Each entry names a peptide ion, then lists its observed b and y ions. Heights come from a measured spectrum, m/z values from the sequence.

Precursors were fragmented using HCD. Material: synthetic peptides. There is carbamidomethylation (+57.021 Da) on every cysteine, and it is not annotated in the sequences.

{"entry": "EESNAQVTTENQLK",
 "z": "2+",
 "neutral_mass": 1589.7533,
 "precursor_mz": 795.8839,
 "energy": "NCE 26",
 "peak_list": [[147.113, 0.080, "y1"], [259.092, 0.110, "b2"], [260.197, 0.080, "y2"], [346.124, 0.040, "b3"], [388.255, 0.050, "y3"], [460.167, 0.050, "b4"], [502.298, 0.160, "y4"], [530.785, 0.020, "y9^2"], [531.205, 0.190, "b5"], [631.341, 0.130, "y5"], [659.263, 0.090, "b6"], [666.841, 0.060, "y12^2"], [731.363, 0.010, "y13^2"], [732.389, 0.280, "y6"], [758.332, 0.100, "b7"], [833.436, 1.000, "y7"], [859.379, 0.020, "b8"], [932.505, 0.640, "y8"], [1060.563, 0.410, "y9"], [1131.600, 0.190, "y10"], [1245.643, 0.070, "y11"], [1331.571, 0.010, "b12"], [1332.675, 0.100, "y12"]]}

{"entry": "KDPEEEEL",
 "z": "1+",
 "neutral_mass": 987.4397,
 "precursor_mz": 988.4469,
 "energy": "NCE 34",
 "peak_list": [[132.102, 0.040, "y1"], [244.129, 0.320, "b2"], [261.145, 0.070, "y2"], [341.182, 0.050, "b3"], [390.187, 0.020, "y3"], [470.225, 0.280, "b4"], [519.230, 0.060, "y4"], [599.267, 0.320, "b5"], [648.272, 0.020, "y5"], [728.310, 0.300, "b6"], [745.325, 1.000, "y6"], [857.352, 0.300, "b7"], [860.352, 0.050, "y7"]]}

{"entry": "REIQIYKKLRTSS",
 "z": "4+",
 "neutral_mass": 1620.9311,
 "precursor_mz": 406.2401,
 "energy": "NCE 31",
 "peak_list": [[106.050, 0.080, "y1"], [193.082, 0.010, "y2"], [264.150, 0.050, "b4^2"], [286.151, 1.000, "b2"], [328.194, 0.030, "y8^3"], [346.208, 0.040, "y6^2"], [365.889, 0.030, "y9^3"], [399.235, 0.670, "b3"], [410.256, 0.310, "y7^2"], [450.231, 0.130, "y4"], [477.293, 0.010, "b11^3"], [491.788, 0.590, "y8^2"], [527.294, 0.360, "b4"], [530.319, 0.020, "b8^2"], [548.330, 0.440, "y9^2"], [563.315, 0.340, "y5"], [612.359, 0.090, "y10^2"], [640.378, 0.060, "b5"], [691.410, 0.520, "y6"], [803.441, 0.020, "b6"], [819.505, 0.150, "y7"], [931.536, 0.010, "b7"], [982.568, 0.060, "y8"]]}

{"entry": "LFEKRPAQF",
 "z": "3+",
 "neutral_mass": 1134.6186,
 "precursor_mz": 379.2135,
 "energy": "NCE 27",
 "peak_list": [[166.086, 1.000, "y1"], [261.160, 0.302, "b2"], [337.703, 0.070, "b5^2"], [373.719, 0.465, "y6^2"], [390.202, 0.047, "b3"], [421.748, 0.233, "b7^2"], [438.240, 0.209, "y7^2"], [462.235, 0.047, "y4"], [485.777, 0.372, "b8^2"], [511.775, 0.628, "y8^2"], [618.336, 0.070, "y5"], [674.398, 0.047, "b5"], [746.431, 0.163, "y6"], [842.488, 0.047, "b7"], [875.473, 0.047, "y7"]]}

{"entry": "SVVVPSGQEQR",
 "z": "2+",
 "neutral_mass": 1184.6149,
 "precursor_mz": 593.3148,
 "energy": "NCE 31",
 "peak_list": [[175.119, 0.010, "y1"], [187.108, 0.270, "b2"], [286.176, 0.550, "b3"], [303.178, 0.020, "y2"], [385.245, 0.070, "b4"], [401.196, 0.300, "y7^2"], [450.730, 0.060, "y8^2"], [617.300, 0.020, "y5"], [704.332, 0.050, "y6"], [801.385, 1.000, "y7"], [900.453, 0.130, "y8"], [999.522, 0.080, "y9"]]}

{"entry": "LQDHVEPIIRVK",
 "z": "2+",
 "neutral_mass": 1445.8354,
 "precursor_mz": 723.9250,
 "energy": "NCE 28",
 "peak_list": [[147.113, 0.500, "y1"], [242.150, 0.125, "b2"], [402.282, 0.125, "y3"], [494.236, 0.500, "b4"], [545.840, 0.750, "y9^2"], [593.304, 0.500, "b5"], [601.338, 0.250, "b10^2"], [603.354, 0.625, "y10^2"], [667.383, 0.125, "y11^2"], [722.347, 0.625, "b6"], [725.503, 1.000, "y6"], [854.546, 0.875, "y7"], [953.614, 0.500, "y8"], [1205.700, 0.250, "y10"]]}

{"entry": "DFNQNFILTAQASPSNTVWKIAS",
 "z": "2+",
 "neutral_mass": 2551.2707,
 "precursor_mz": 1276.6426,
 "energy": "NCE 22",
 "peak_list": [[418.266, 0.440, "y4"], [505.204, 0.100, "b4"], [604.345, 0.460, "y5"], [619.247, 0.120, "b5"], [766.315, 0.490, "b6"], [804.461, 0.110, "y7"], [879.400, 0.530, "b7"], [992.484, 0.430, "b8"], [1088.573, 0.100, "y20^2"], [1093.531, 0.190, "b9"], [1102.589, 0.780, "y10"], [1145.595, 0.190, "y21^2"], [1164.568, 0.230, "b10"], [1188.603, 0.820, "b21^2"], [1189.621, 0.520, "y11"], [1224.121, 1.000, "b22^2"], [1260.658, 0.280, "y12"], [1292.627, 0.110, "b11"], [1363.664, 0.200, "b12"], [1388.717, 0.200, "y13"], [1450.696, 0.140, "b13"], [1459.754, 0.110, "y14"]]}